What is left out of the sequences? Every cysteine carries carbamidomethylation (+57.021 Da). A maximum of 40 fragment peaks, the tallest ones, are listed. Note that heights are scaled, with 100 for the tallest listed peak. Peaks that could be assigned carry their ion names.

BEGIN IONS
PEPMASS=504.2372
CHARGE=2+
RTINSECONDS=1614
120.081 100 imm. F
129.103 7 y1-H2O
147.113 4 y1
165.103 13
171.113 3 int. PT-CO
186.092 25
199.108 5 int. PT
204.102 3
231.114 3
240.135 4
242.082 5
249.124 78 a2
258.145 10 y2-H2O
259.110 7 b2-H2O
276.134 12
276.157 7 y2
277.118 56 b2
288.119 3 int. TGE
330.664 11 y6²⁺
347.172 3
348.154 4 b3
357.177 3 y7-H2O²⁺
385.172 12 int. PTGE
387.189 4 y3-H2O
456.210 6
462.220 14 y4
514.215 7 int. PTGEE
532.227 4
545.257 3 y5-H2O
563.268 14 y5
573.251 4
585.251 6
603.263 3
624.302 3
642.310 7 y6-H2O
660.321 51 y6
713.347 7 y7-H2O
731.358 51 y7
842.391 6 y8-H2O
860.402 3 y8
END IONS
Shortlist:
  FQ(deam)APTGEEK (99%)
Precursor mass error: -0.9 ppm
Share of listed intensity explained: 84%
Protein: Pleckstrin homology domain-containing family O member 2 (PLEKHO2, Q8TD55)
Location: 99-107
Measured neutral mass: 1006.460 Da
Order not shown by the fragments: G6-E7

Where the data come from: Organism: Homo sapiens. The sample was digested using trypsin. Acquired with HCD fragmentation.